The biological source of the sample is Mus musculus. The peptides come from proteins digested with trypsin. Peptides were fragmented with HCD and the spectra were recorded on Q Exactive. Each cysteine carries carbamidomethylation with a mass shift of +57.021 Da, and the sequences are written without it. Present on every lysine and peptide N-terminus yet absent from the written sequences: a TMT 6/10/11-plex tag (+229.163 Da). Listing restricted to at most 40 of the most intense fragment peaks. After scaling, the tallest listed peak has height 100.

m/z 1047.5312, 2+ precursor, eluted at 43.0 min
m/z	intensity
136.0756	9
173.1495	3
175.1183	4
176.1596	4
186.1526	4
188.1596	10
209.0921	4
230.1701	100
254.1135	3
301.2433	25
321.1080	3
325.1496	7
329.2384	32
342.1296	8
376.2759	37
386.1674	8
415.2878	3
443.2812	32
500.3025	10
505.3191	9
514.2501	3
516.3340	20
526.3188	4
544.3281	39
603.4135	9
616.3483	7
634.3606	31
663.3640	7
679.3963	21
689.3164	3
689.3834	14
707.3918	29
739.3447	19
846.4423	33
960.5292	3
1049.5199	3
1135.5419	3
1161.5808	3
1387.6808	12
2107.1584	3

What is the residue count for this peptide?
14 residues long.

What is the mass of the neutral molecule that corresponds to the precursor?
It is 2093.048 Da, since (m/z − 1.00728) × 2 gives that value.

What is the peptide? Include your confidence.
VNTYPEDSLPDEEK
Assignment confidence: 0.99

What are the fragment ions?
| m/z | ion |
|---|---|
| 376.2759 | y1 |
| 505.3191 | y2 |
| 634.3606 | y3 |
| 846.4423 | y5 |
| 1161.5808 | y8 |
| 1387.6808 | y10 |
| 329.2384 | b1 |
| 443.2812 | b2 |
| 544.3281 | b3 |
| 707.3918 | b4 |
| 1135.5419 | b8 |
| 616.3483 | y3-H2O |
| 526.3188 | b3-H2O |
| 689.3834 | b4-H2O |
| 301.2433 | a1 |
| 415.2878 | a2 |
| 516.3340 | a3 |
| 679.3963 | a4 |
| 342.1296 | internal PED |
| 136.0756 | Imm-Y |
| 230.1701 | whole tag |

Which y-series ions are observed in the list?
y1, y2, y3, y5, y8 and y10.

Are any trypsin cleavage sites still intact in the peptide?
None.

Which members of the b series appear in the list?
b1, b2, b3, b4 and b8.

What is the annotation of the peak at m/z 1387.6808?
At m/z 1387.6808 the ion is y10, which denotes the last 10 residues (PEDSLPDEEK), charge 1+.